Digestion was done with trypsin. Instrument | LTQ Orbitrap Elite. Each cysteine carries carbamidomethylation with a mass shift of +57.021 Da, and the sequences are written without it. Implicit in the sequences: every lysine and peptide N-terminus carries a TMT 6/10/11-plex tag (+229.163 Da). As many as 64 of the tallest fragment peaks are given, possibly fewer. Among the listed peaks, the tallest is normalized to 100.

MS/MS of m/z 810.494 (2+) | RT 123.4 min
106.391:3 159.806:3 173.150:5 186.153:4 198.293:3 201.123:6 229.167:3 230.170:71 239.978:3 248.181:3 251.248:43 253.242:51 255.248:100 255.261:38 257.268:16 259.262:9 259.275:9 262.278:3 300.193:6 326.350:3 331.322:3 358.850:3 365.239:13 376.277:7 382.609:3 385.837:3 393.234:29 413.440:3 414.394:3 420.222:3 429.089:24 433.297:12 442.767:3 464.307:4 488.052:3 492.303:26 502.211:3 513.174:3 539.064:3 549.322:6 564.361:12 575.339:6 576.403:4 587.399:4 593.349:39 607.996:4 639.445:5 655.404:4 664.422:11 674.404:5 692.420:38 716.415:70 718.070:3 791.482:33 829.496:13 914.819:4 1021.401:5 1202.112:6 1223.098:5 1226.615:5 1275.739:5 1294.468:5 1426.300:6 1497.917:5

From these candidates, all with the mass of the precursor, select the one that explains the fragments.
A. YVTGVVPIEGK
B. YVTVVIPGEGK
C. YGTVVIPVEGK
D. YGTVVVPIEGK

It's B: YVTVVIPGEGK.

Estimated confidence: near certain
Peak assignments:
230.17: cleaved tag
300.19: internal VTV
365.24: a(1)
376.28: y(1)
393.23: b(1)
433.30: y(2)
464.31: a(2)
492.30: b(2)
575.34: b(3)-H2O
593.35: b(3)
664.42: a(4)
674.40: b(4)-H2O
692.42: b(4)
716.42: y(5)
791.48: b(5)
829.50: y(6)